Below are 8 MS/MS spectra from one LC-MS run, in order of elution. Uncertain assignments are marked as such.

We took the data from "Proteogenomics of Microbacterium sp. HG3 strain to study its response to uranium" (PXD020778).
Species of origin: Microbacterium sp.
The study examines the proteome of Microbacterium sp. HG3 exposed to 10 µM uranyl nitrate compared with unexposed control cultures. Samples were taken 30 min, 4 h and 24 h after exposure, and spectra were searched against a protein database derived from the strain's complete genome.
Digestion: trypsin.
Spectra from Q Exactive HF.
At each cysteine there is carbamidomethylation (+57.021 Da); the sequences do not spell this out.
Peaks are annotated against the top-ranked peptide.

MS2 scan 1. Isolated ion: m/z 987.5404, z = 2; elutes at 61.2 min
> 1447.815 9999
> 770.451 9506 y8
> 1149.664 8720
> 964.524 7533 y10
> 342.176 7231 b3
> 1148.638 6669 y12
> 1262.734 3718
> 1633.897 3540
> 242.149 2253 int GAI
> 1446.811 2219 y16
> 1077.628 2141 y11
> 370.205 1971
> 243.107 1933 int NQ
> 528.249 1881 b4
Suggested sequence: VNQWGGAIALGHPLAASGVR, 0.90
Modified residues: none
Share of listed intensity explained: 60%

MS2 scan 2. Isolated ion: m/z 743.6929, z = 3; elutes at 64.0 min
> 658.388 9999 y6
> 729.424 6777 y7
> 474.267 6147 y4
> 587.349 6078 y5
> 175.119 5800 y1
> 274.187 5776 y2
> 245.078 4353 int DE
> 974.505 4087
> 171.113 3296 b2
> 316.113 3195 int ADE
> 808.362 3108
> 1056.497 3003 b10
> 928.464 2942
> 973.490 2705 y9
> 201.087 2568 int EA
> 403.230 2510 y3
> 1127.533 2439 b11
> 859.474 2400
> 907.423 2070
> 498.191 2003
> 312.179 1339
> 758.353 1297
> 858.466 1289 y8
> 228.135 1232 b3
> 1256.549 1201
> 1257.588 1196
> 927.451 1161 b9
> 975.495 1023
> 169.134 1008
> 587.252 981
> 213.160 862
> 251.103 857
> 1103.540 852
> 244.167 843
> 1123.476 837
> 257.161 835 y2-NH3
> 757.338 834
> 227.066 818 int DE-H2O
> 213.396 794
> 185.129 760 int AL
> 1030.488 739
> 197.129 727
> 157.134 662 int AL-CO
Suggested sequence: GLGIERDADEAEDEAALAEVR, 0.99
Modified residues: none
Share of listed intensity explained: 69%

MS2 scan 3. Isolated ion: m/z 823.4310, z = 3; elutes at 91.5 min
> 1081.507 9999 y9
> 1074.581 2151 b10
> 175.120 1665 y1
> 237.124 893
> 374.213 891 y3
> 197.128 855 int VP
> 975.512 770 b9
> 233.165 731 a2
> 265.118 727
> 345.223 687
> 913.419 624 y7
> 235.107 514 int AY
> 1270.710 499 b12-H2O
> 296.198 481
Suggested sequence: FLGEKVTEAVITVPAYFNDAQR, 0.90
Modified residues: none
Share of listed intensity explained: 87%
Source protein: Chaperone protein DnaK (dnaK_1, A0A4Y4B509)
Residues: 128-149

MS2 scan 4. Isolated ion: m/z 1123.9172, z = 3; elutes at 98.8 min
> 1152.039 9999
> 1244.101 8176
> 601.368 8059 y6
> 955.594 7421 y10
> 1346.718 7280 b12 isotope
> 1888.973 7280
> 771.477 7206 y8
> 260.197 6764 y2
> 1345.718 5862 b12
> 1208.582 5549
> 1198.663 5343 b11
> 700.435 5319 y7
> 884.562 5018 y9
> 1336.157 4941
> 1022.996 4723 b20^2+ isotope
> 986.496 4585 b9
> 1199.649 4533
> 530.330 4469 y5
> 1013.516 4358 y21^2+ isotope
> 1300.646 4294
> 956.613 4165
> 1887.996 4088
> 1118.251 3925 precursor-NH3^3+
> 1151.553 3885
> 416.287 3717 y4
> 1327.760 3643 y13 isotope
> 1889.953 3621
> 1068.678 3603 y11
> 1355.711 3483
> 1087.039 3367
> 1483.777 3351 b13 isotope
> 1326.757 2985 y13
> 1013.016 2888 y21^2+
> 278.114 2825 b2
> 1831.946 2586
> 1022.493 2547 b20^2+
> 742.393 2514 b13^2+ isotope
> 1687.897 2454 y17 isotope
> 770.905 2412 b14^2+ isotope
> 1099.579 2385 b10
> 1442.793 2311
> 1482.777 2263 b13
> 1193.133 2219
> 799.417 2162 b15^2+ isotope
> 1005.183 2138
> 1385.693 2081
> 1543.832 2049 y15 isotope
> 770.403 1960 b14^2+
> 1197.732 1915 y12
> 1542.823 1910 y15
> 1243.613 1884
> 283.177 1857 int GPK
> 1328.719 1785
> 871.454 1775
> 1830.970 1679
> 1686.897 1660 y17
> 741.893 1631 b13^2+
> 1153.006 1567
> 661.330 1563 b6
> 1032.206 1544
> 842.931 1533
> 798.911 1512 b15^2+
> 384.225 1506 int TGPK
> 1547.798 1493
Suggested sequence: YNTGPKPLDLVFHGGSGSTDEEIALAVANGVIK, 0.99
Modified residues: none
Share of listed intensity explained: 60%

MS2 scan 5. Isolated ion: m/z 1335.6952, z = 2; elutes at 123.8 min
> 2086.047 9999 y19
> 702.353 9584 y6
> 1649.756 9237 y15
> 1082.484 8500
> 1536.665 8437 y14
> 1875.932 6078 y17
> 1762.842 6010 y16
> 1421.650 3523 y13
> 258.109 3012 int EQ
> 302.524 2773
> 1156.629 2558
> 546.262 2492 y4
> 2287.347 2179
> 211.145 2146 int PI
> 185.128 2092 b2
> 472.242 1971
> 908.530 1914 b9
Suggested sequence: ALLTDAPILLLDESTSSLDGVNEQR, 0.90
Modified residues: none
Share of listed intensity explained: 78%

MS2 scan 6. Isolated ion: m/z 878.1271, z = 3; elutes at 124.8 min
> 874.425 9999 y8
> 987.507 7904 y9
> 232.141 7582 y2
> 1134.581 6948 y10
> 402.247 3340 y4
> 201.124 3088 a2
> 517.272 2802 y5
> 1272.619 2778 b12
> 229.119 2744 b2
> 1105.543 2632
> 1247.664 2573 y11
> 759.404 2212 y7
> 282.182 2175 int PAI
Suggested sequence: DLFSQAKENAPAIIFIDEIDAVGR, 0.90
Modified residues: none
Share of listed intensity explained: 95%

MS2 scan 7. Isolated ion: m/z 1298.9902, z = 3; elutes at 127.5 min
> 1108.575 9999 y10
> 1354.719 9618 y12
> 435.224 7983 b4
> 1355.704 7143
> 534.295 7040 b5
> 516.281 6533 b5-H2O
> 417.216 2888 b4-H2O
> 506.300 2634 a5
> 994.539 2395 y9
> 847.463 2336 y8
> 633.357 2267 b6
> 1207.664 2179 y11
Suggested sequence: TYLGVVDDESGLYYLRPETAQGIFVNFSNVLTASR, 0.60; else anything else, 0.40

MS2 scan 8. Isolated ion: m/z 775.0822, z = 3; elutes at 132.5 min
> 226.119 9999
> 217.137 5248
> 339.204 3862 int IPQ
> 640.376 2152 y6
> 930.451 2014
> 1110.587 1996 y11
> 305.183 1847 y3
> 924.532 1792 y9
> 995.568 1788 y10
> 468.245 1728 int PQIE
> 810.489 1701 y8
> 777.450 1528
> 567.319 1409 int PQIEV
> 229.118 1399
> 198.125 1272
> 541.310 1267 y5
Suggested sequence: GIPQIEVTFDIDANGIVHVSAK, 0.90
Modified residues: none
Share of listed intensity explained: 48%